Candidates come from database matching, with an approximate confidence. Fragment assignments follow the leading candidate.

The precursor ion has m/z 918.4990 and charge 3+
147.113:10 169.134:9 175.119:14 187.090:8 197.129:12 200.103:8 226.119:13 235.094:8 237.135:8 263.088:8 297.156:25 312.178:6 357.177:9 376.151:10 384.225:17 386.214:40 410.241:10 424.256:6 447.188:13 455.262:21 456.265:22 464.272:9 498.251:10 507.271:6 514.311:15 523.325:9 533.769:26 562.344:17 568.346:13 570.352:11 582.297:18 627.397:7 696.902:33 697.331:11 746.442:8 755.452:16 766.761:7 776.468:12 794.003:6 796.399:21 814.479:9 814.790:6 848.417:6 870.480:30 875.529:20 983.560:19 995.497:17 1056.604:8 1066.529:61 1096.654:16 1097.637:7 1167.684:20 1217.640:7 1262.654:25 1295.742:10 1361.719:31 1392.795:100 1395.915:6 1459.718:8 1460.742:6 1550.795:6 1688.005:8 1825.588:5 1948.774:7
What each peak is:
175.12 y1 +R
386.21 y4 +PGG
514.31 y5 +K
627.40 y6 +L
755.45 y7 +Q
870.48 y8 +D
983.56 y9 +I
1096.65 y10 +L
1167.68 y11 +A
1295.74 y12 +Q
1392.80 y13 +P
696.90 y13(2+)
746.44 y14(2+) +V
1097.64 y22(2+)
376.15 b3 +PYD
447.19 b4 +A
697.33 b6 +IH
796.40 b7 +V
995.50 b10 +GAA
498.25 b10(2+)
1066.53 b11 +A
533.77 b11(2+)
582.30 b12(2+) +P
1262.65 b13 +V
1361.72 b14 +V
169.13 internal-PV-CO
197.13 internal-PV
200.10 internal-QA
226.12 internal-PQ
237.14 internal-HV
297.16 internal-PQA
357.18 internal-IDQ
410.24 internal-PQAL
424.26 internal-VVPQ
523.33 internal-PQALI
Best hit: PYDAIHVGAAAPVVPQALIDQLKPGGR
Conf.: 90%
Alternative assignments: nothing close
PTMs: none
Precursor error: -9.9 ppm
Bond coverage: 20 of 26
Protein: Protein-L-isoaspartate(D-aspartate) O-methyltransferase (PCMT1, P22061)
Taxon: Homo sapiens
Stretches of unproven order: P1-D3, G8-A10, P24-G26

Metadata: Material from Homo sapiens was analysed. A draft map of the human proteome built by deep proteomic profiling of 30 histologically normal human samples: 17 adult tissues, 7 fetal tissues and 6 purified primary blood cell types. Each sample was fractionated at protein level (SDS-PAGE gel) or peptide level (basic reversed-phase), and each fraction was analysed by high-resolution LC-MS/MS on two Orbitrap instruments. The sample: clinical group: histologically normal; time: adult; material: CD4+ T cells; extract: basic reversed-phase peptide fractionation; method: basic reversed-phase fractionation, LTQ Orbitrap Elite; fraction: 01. How were the ions fragmented? By HCD.